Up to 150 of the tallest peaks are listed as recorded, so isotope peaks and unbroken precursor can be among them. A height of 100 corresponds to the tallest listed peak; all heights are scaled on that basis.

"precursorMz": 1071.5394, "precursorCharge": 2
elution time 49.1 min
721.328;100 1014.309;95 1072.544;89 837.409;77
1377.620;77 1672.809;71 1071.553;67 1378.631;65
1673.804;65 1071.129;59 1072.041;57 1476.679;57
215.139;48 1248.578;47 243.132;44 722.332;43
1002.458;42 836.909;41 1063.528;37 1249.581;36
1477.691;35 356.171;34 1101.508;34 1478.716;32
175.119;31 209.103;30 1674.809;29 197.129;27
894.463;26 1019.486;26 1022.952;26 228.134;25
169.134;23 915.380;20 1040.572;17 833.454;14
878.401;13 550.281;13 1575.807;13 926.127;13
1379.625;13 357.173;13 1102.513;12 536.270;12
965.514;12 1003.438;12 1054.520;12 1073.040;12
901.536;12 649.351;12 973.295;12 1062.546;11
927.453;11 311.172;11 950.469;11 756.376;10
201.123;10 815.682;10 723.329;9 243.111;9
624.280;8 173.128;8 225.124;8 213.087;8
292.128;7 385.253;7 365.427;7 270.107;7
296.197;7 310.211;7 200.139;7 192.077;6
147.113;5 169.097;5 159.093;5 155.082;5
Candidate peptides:
1) ELLNPVVEFVSH(cam)PSTTC(cam)R (prob. 0.75)
Observed mass: 2141.064 Da
Explained peaks:
mz,ion
721.328,y6
837.409,y14^2 M+1
1377.620,y11
1672.809,y14
1378.631,y11 M+1
1673.804,y14 M+1
1476.679,y12
215.139,a2
1248.578,y10
243.132,b2
722.332,y6 M+1
836.909,y14^2
1249.581,y10 M+1
1477.691,y12 M+1
1101.508,y9
175.119,y1
1674.809,y14 M+2
197.129,internal-PV
228.134,internal-LN
169.134,internal-PV-CO
550.281,b5-NH3
1379.625,y11 M+2
1102.513,y9 M+1
649.351,b6-NH3
311.172,internal-NPV
950.469,y16^2
723.329,y6 M+2
624.280,y5
225.124,b2-H2O
296.197,internal-PVV
200.139,internal-LN-CO

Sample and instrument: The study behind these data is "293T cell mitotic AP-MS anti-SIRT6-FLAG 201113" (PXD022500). The sample originates from Homo sapiens. Conditions of this sample: strain: HEK293T; material: cells; treatment: paclitaxel (mitotic arrest); time: mitosis; medium: DMEM with 10% fetal bovine serum; extract: anti-FLAG immunoprecipitation, in-gel digest. The proteins were cleaved with trypsin. MS/MS on Q Exactive HF, fragmentation by HCD.